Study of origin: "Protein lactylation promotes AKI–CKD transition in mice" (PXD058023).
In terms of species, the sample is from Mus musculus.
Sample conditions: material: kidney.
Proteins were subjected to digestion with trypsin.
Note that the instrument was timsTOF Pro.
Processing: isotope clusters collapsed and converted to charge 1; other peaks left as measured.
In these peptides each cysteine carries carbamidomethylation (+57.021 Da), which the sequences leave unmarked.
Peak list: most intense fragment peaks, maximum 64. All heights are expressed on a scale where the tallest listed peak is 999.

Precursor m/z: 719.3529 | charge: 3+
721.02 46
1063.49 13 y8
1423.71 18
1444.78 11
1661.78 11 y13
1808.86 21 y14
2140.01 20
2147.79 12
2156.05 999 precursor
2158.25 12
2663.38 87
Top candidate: K[Lactyl]FFQEEVIPHHTEWEK
Posterior probability: 40%
Neutral mass: 2155.037 Da